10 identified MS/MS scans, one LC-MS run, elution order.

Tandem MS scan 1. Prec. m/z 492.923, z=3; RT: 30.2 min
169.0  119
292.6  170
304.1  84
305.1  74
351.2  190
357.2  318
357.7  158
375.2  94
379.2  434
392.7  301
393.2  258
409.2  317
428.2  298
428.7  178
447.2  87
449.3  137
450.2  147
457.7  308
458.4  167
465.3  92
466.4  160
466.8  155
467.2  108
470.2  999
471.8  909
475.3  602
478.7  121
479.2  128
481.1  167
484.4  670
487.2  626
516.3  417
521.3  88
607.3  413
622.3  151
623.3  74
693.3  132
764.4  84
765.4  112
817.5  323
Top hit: (+304.21)-AAHEAATAAGM(+15.99)R (0.99)
Elemental formula: C54[13C]7H102N18[15N]2O20S; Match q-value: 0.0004; Residues the ladder does not order: A1-H3, G10-R12
Fragment annotation: {"487.2": "p-H2O³⁺", "379.2": "y3", "357.2": "b4²⁺", "392.7": "b5²⁺", "428.2": "b6²⁺", "292.6": "b3²⁺", "622.3": "y6", "450.2": "y4", "693.3": "y7", "479.2": "b7²⁺", "521.3": "y5", "447.2": "b2 or y9²⁺", "764.4": "y8", "304.1": "y2-H2O", "623.3": "y6+i"}

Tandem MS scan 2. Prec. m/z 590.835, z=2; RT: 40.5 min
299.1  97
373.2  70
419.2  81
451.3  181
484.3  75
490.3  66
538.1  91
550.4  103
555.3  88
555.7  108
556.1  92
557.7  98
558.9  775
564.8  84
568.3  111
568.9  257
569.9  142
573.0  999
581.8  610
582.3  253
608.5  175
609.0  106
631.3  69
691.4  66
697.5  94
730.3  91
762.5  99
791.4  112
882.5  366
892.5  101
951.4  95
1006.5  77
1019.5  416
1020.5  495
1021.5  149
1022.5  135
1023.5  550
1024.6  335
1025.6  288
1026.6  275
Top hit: (+304.21)-NATSITGGR (0.99)
Elemental formula: C42[13C]7H86N14[15N]2O17; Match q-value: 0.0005; Residues the ladder does not order: T3-I5
Fragment annotation: {"581.8": "p-H2O²⁺", "791.4": "b5", "892.5": "b6", "762.5": "y8", "419.2": "b1", "1006.5": "b8", "373.2": "y4-NH3", "490.3": "b2", "691.4": "y7"}

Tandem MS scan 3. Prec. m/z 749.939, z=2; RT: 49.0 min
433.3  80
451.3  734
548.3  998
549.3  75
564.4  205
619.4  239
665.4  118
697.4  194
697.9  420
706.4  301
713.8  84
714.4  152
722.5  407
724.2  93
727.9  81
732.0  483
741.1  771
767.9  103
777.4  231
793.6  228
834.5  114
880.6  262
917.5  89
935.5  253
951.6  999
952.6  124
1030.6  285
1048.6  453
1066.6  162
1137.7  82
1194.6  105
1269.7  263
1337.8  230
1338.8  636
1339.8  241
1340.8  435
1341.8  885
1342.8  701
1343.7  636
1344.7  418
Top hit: (+304.21)-GADASAGTIK(+304.21) (0.99)
Elemental formula: C52[13C]14H113N13[15N]4O21; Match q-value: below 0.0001; Residues the ladder does not order: none
Fragment annotation: {"951.6": "y7", "548.3": "b3", "741.1": "p-H2O²⁺", "451.3": "y1", "1048.6": "b9", "722.5": "y4", "706.4": "b5", "1030.6": "b9-H2O", "880.6": "y6", "935.5": "b8", "619.4": "b4", "777.4": "b6", "793.6": "y5", "564.4": "y2", "1066.6": "y8", "952.6": "y7+i", "665.4": "y3", "834.5": "b7", "917.5": "b8-H2O", "1137.7": "y9", "433.3": "b2", "549.3": "b3+i"}

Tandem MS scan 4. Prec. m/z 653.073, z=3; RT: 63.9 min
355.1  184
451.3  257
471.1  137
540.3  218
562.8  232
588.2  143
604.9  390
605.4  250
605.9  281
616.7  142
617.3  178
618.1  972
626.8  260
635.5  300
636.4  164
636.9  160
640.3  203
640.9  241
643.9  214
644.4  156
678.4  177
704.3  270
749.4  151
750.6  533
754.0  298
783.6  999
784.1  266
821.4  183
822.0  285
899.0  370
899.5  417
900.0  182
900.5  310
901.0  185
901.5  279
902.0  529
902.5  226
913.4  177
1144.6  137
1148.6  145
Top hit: (+304.21)-K(+304.21)WGVEAGAVK(+304.21) (0.90)
Elemental formula: C72[13C]21H152N16[15N]6O22; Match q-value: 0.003; Residues the ladder does not order: K1-V4, G7-A8
Fragment annotation: {"604.9": "b5²⁺", "754.0": "b9²⁺", "704.3": "b8²⁺", "451.3": "y1", "640.9": "b6²⁺", "540.3": "b4²⁺", "678.4": "y4", "749.4": "y5"}

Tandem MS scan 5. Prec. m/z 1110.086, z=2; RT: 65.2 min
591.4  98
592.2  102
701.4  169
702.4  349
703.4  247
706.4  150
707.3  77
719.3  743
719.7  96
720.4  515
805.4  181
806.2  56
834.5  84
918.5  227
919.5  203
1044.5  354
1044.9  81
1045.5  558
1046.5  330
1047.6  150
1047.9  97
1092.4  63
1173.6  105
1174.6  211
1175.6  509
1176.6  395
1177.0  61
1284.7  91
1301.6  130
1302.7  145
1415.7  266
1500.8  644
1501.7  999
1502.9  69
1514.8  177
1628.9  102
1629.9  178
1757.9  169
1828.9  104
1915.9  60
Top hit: (+304.21)-SAGGEVLQEPIDQPYGVR (0.90)
Elemental formula: C91[13C]7H156N24[15N]2O32; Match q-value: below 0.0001; Residues the ladder does not order: S1-E5, P10-I11, P14-R18
Fragment annotation: {"719.3": "y6", "1500.8": "b12", "1175.6": "b9", "1176.6": "b9+i", "1044.5": "y9", "702.4": "y6-NH3", "918.5": "b7", "805.4": "b6", "701.4": "y6-H2O", "706.4": "b5", "1301.6": "y11", "1173.6": "y10", "1628.9": "b13", "591.4": "y5", "1284.7": "y11-NH3", "834.5": "y7", "707.3": "b5+i"}

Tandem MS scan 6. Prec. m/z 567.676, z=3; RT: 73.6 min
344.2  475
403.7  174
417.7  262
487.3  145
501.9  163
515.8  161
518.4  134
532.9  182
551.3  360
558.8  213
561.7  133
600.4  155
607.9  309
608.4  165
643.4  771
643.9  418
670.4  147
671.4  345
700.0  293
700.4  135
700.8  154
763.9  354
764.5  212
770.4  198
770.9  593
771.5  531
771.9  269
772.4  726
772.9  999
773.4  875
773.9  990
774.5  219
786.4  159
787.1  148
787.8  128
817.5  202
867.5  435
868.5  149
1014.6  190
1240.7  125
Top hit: (+304.21)-RPEFPVAIAIQR (0.99)
Elemental formula: C72[13C]7H130N20[15N]2O19; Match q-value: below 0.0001; Residues the ladder does not order: P2-E3
Fragment annotation: {"643.4": "b9²⁺", "344.2": "b3²⁺", "867.5": "y8", "551.3": "b7²⁺", "763.9": "b11²⁺", "671.4": "y6", "607.9": "b8²⁺", "700.0": "b10²⁺", "417.7": "b4²⁺", "817.5": "b4-NH3", "770.4": "y7", "1014.6": "y9", "515.8": "b6²⁺", "600.4": "y5", "868.5": "y8+i", "670.4": "b3-NH3", "487.3": "y4", "561.7": "p-H2O³⁺", "1240.7": "y11"}

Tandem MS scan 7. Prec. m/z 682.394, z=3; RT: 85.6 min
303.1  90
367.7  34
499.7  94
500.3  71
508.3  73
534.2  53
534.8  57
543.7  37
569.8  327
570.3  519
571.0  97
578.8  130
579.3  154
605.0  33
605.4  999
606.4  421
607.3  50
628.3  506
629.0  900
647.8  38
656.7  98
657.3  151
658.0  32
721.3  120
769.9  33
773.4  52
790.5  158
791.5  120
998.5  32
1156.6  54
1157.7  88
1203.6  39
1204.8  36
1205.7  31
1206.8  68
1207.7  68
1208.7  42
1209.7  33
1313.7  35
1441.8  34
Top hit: (+304.21)-TAFFNLSAVGQPGK(+304.21) (0.90)
Elemental formula: C82[13C]14H151N19[15N]4O25; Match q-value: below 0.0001; Residues the ladder does not order: T1-L6, S7-A8, G13-K14
Fragment annotation: {"605.4": "y3", "570.3": "b8-H2O²⁺", "628.3": "b9²⁺", "606.4": "y3+i", "790.5": "y5", "657.3": "b10²⁺", "578.8": "b8²⁺", "721.3": "b11²⁺", "499.7": "b6²⁺", "303.1": "y3²⁺", "508.3": "y2", "1156.6": "b8", "534.2": "b7-H2O²⁺", "773.4": "y5-NH3", "647.8": "b10-H2O²⁺", "998.5": "b6"}

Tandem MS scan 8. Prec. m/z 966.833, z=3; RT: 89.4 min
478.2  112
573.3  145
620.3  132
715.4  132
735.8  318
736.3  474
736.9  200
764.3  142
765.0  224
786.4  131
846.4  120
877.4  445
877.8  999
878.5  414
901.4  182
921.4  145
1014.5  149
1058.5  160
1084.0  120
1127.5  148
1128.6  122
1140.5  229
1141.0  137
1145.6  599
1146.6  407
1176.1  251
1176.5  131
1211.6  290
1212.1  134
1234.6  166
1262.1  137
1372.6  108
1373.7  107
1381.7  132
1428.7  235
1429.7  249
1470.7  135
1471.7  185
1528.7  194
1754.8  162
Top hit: (+304.21)-HVTSTDLSPEGPPGPFELLAATSDR (0.99)
Elemental formula: C121[13C]7H201N31[15N]2O43; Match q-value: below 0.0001; Residues the ladder does not order: H1-L7, P9-E10, P12-E17, S23-R25
Fragment annotation: {"877.8": "y17²⁺", "1145.6": "b8", "736.3": "y14²⁺", "1146.6": "b8+i", "1211.6": "b21²⁺", "1176.1": "b20²⁺", "1429.7": "b11+i", "1428.7": "b11", "1140.5": "b19²⁺", "1058.5": "b7", "1127.5": "b8-H2O", "921.4": "y18²⁺", "573.3": "b8²⁺", "764.3": "y15²⁺", "1262.1": "b22²⁺", "1470.7": "y14", "620.3": "y6", "1128.6": "b8-H2O+i", "846.4": "y8", "1084.0": "b18²⁺", "478.2": "y4"}

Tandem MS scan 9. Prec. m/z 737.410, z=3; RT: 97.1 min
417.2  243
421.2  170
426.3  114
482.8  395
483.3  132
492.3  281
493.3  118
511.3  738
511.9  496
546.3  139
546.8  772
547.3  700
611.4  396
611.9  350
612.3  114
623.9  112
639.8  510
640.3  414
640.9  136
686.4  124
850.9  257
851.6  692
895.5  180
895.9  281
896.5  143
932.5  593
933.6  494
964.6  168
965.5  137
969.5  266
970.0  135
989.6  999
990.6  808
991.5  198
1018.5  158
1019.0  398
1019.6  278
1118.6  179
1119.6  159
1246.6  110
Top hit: (+304.21)-AAVASFLGAEGPETIAFVR (0.90)
Elemental formula: C95[13C]7H161N23[15N]2O29; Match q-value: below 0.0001; Residues the ladder does not order: A1-V3, A4-F6, G8-A9, P12-I15
Fragment annotation: {"989.6": "y9", "546.8": "b9²⁺", "851.6": "b6", "932.5": "y8", "639.8": "b11²⁺", "1019.0": "b18²⁺", "611.4": "b10²⁺", "492.3": "y4", "895.9": "b16²⁺", "969.5": "b17²⁺", "850.9": "b15-H2O²⁺", "1118.6": "y10", "421.2": "y3", "964.6": "b7", "1119.6": "y10+i", "546.3": "b3", "686.4": "b5-H2O", "493.3": "y4+i", "426.3": "b6²⁺", "623.9": "y12²⁺", "1246.6": "y12"}

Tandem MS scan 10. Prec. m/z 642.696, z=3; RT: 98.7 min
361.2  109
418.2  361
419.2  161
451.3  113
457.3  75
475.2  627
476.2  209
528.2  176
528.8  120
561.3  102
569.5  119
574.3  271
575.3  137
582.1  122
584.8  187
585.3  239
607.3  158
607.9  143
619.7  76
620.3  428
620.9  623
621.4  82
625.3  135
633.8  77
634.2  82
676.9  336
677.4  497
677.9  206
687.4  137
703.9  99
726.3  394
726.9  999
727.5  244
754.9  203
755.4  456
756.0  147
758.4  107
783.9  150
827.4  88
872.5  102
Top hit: (+304.21)-FQEAGFALALVGGSVR (0.90)
Elemental formula: C82[13C]7H141N21[15N]2O24; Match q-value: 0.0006; Residues the ladder does not order: F1-L8, S14-R16
Fragment annotation: {"726.9": "b11²⁺", "475.2": "y5", "755.4": "b12²⁺", "620.3": "b9²⁺", "418.2": "y4", "676.9": "b10²⁺", "574.3": "y6", "476.2": "y5+i", "584.8": "b8²⁺", "575.3": "y6+i", "687.4": "y7", "361.2": "y3", "758.4": "y8", "457.3": "y5-H2O"}

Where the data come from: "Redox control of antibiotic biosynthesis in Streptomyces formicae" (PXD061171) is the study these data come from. This one is from Streptomyces formicae. Sample details: material: whole-cell biomass; medium: SFM agar; time: 5 days growth. Digestion enzyme: trypsin. Peptides were fragmented with CID and the spectra were recorded on Orbitrap Eclipse. MS2 resolution: low (0.5 m/z tolerance).